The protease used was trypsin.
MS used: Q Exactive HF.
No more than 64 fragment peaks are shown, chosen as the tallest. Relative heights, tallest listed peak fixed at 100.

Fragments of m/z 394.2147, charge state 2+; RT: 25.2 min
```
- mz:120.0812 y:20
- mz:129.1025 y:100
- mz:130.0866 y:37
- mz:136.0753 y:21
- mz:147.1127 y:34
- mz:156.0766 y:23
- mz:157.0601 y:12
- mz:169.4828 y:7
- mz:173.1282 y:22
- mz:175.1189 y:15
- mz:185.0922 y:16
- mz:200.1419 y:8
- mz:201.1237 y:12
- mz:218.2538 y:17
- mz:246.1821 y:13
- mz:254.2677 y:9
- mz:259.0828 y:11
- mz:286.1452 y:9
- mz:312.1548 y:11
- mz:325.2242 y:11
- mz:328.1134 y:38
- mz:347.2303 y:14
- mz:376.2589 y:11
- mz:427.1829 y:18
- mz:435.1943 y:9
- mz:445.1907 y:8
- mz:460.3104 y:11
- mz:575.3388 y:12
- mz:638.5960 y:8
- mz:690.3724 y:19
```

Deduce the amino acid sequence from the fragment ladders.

Converting the precursor at m/z 394.2147 (2+) to neutral mass gives 786.415 Da.

Take water plus a proton (19.018) as the start and read the y series from the C-terminus:
y1 147.1127: +128.0949 = K
y2 246.1821: +99.0694 = V
y3 347.2303: +101.0482 = T
y4 460.3104: +113.0801 = L/I
y5 575.3388: +115.0284 = D
y6 690.3724: +115.0336 = D
Mass difference, last y ion to MH+: 97.05 = P

This spectrum was matched to PDDITVK, which has a computed mass of 786.412 Da. The steps do not tell L from I, so the letters chosen there are not shown by the ladders.

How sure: near certain
Ions assigned:
129.1025 → y1-H2O
130.0866 → y1-NH3
147.1127 → y1
185.0922 → a2
246.1821 → y2
328.1134 → b3
347.2303 → y3
445.1907 → int. DDIT
460.3104 → y4
575.3388 → y5
690.3724 → y6